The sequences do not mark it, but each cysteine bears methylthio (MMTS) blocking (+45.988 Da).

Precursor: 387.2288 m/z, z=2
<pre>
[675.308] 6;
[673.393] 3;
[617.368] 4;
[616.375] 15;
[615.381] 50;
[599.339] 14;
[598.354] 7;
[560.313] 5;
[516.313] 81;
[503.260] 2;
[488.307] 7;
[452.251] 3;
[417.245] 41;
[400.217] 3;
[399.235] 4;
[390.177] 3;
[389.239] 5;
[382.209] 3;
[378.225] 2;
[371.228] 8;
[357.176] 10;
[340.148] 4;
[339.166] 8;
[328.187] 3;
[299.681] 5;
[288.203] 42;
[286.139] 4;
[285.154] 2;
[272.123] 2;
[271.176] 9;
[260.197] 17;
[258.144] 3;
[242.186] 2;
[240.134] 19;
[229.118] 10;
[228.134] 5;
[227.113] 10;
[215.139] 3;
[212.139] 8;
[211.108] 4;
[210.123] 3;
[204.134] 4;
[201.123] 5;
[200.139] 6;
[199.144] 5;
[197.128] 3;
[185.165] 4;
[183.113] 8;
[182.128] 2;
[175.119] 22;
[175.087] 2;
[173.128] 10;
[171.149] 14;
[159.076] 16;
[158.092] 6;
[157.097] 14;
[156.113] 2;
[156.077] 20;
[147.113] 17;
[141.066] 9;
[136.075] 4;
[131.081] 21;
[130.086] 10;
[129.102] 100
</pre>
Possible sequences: {"GTVVEIR": 0.99}
Mods: none
Chemical formula: C33H60N10O11
Calculated mass: 772.4443 Da
Mass error: -1.6 ppm
Matched intensity: 55%
Bonds covered: 5 of 6
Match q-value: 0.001
Order not shown by the fragments: G1-T2
Peak annotations: 131.081 [a2]; 141.066 [b2-H2O]; 158.092 [y1-NH3]; 159.076 [b2]; 171.149 [int(VV-CO)]; 173.128 [int(TV-CO)]; 175.119 [y1]; 183.113 [int(TV-H2O)]; 199.144 [int(VV)]; 201.123 [int(TV)]; 211.108 [int(VE-H2O)]; 229.118 [int(VE)]; 240.134 [b3-H2O]; 258.144 [b3]; 271.176 [y2-NH3]; 288.203 [y2]; 299.681 [y5-NH3²⁺]; 328.187 [int(VVE)]; 378.225 [precursor-H2O²⁺]; 399.235 [y3-H2O]; 400.217 [y3-NH3]; 417.245 [y3]; 516.313 [y4]; 598.354 [y5-NH3]; 599.339 [b6]; 615.381 [y5]

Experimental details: The sample material stems from Marchantia polymorpha. Cleavage enzyme: trypsin. Peptides were fragmented with HCD and the spectra were recorded on Orbitrap Exploris 480.